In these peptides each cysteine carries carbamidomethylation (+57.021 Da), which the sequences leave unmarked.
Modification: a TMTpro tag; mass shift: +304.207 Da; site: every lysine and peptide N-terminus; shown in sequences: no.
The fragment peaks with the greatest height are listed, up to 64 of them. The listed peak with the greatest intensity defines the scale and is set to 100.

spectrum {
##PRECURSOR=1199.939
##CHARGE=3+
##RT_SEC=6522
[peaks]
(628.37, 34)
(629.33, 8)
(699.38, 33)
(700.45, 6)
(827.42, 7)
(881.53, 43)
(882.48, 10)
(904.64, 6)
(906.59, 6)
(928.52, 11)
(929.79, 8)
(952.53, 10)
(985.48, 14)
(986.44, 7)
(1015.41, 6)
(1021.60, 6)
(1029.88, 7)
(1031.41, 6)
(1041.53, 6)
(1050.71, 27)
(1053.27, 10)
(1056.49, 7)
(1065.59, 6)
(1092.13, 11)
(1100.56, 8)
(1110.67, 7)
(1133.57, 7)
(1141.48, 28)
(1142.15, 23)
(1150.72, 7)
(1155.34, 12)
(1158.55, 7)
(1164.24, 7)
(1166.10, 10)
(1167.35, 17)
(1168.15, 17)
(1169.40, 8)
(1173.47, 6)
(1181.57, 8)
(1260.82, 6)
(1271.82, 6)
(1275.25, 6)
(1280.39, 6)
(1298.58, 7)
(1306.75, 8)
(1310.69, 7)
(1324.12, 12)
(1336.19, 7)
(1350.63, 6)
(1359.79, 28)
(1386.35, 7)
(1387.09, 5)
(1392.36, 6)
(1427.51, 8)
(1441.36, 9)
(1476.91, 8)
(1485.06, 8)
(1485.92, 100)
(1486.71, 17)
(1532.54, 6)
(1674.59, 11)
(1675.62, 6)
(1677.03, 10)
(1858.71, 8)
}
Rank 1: DPGGDGIDWGDDAVALQITVLEAGTQAPEGVAR 90%
Modifications: only the fixed ones | Chemical formula: C149[13C]7H246N40[15N]2O55 | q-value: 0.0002 | Measured neutral mass: 3596.795 Da
Identified fragments: 628.37 [y6]; 629.33 [y6 13C]; 699.38 [y7]; 700.45 [y7 13C]; 827.42 [y8]; 928.52 [y9]; 929.79 [b16^2]; 985.48 [y10]; 986.44 [y10 13C]; 1031.41 [b8]; 1041.53 [b18-H2O^2]; 1050.71 [b18^2]; 1056.49 [y11]; 1092.13 [b19-H2O^2]; 1141.48 [b20-H2O^2]; 1150.72 [b20^2]; 1271.82 [b22^2]; 1275.25 [y25-H2O^2]; 1298.58 [y13]; 1386.35 [b25^2]; 1441.36 [b26-H2O^2]; 1476.91 [b27-H2O^2]; 1485.92 [b27^2]; 1677.03 [b31^2]

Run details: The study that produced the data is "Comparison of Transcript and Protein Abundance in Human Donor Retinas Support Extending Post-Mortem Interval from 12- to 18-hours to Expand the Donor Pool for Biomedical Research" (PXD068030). The biological source of the sample is Homo sapiens. Sample details: material: retina (macular punch inferior to fovea); mixed in multiplex: post-mortem interval 12 h and 18 h, 7 donors; fraction: high pH fraction 21% acetonitrile. Proteins were proteolysed with trypsin. Peptides were fragmented with CID and the spectra were recorded on Orbitrap Eclipse. Fragments were measured at unit resolution, so match them within 0.5 m/z.